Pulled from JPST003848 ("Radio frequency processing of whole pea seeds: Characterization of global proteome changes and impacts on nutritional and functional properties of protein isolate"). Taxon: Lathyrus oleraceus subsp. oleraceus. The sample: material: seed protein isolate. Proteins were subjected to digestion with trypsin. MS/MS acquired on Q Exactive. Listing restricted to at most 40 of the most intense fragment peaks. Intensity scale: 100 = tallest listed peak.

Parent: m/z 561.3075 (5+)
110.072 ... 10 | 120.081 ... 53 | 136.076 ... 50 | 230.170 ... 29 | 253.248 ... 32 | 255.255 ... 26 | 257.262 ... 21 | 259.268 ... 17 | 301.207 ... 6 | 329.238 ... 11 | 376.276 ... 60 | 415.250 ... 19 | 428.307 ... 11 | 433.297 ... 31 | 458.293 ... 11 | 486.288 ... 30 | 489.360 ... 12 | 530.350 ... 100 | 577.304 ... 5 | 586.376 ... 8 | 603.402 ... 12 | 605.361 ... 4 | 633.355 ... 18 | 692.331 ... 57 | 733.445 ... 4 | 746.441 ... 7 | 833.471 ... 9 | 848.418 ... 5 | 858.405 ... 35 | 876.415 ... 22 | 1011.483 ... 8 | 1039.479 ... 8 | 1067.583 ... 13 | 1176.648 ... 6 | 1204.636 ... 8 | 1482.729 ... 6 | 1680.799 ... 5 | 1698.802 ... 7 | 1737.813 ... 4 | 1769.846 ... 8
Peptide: [TMT6plex]-ANAFLSPHHYDSEAILFNIK[TMT6plex]G
Estimated confidence: firm, 99%
PTMs: a TMT 6/10/11-plex tag on the N-terminus and a TMT 6/10/11-plex tag on K20 | Chemical formula: C124[13C]8H198N30[15N]2O35 | Error: +3.7 ppm | Matched intensity: 44% | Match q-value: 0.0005 | Organism: Pisum sativum | Observed mass: 2801.501 Da | Peptide ends: one end was not made by the enzyme | Order not shown by the fragments: P7-H8, Y10-D11, S12-E13, I15-I19, K20-G21
Ions assigned: 433.30 [y2]; 301.21 [b1]; 415.25 [b2]; 486.29 [b3]; 633.36 [b4]; 746.44 [b5]; 833.47 [b6]; 1067.58 [b8]; 1204.64 [b9]; 1482.73 [b11]; 1698.80 [b13]; 1769.85 [b14]; 1680.80 [b13-H2O]; 876.42 [b14-H2O++]; 458.29 [a3]; 605.36 [a4]; 1176.65 [a9]; 110.07 [H immonium]; 120.08 [F immonium]; 136.08 [Y immonium]; 230.17 [cleaved tag]